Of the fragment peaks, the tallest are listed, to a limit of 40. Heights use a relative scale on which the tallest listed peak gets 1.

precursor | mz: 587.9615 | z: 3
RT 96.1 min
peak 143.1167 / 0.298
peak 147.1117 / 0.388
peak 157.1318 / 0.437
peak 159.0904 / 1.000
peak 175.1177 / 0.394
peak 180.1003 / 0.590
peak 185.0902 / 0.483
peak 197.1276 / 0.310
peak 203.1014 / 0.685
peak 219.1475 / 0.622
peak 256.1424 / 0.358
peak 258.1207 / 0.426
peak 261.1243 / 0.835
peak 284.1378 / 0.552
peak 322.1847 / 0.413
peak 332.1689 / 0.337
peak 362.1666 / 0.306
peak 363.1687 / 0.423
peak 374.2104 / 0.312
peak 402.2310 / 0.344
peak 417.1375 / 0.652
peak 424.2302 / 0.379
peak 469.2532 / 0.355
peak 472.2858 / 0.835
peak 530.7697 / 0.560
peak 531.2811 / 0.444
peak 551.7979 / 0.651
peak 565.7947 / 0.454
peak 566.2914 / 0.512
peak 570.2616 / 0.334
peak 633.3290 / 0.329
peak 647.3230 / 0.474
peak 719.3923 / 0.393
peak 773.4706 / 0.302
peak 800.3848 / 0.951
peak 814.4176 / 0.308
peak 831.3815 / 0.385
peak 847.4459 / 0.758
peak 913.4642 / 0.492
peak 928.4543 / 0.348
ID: AIHFIHQPWYFTTT
How sure: 85%
Close rivals: another sequence or form 15%
Formula: C87H116N20O20; Precursor mass error: -2.7 ppm; Measured neutral mass: 1760.863 Da
Assigned peaks:
157.13 a2
159.09 immonium W
203.10 y2-H2O
322.18 b3
424.23 b7(2+)
469.25 b4
565.79 b9(2+)
566.29 b9(2+) iso1
647.32 b10(2+)
719.39 b6
847.45 b7

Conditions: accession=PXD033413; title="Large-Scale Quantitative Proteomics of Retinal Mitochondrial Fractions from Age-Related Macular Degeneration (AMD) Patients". Organism: Homo sapiens. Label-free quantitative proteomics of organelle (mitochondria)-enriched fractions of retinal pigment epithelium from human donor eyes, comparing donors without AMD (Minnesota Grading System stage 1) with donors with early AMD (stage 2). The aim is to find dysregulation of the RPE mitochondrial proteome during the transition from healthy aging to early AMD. Recorded for this sample: material: retinal pigment epithelium, organelle-enriched fraction; clinical group: early AMD (Minnesota Grading System stage 2). Digested with trypsin. Spectra were acquired on Orbitrap Fusion Lumos.